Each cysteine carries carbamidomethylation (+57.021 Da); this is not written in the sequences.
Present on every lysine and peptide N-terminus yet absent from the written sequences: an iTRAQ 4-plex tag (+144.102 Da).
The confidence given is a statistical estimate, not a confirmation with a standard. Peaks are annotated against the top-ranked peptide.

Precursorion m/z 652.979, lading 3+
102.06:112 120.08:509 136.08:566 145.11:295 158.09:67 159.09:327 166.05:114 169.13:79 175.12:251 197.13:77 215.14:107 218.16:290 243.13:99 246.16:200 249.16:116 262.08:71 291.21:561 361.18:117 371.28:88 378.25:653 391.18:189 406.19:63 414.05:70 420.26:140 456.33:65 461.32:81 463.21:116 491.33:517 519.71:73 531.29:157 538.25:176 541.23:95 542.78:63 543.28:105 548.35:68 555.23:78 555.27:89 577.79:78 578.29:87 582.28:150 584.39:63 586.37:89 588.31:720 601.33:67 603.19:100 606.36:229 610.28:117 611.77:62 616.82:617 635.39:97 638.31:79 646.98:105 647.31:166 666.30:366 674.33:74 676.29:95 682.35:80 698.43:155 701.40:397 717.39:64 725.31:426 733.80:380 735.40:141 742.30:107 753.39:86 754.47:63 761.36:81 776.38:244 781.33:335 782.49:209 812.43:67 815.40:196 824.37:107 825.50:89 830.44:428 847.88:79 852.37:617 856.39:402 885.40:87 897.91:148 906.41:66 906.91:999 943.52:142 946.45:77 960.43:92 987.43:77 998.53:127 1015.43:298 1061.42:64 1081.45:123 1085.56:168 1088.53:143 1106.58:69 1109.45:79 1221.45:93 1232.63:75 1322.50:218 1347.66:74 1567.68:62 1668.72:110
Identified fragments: none
Rank 1: unidentified

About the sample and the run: Sample: Mus musculus. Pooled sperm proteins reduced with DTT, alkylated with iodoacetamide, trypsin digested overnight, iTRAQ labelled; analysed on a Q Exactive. Recorded for this sample: material: sperm; itraq mix: Cmtm4 knockout and wild type. enzyme=trypsin. The spectra were recorded on Q Exactive.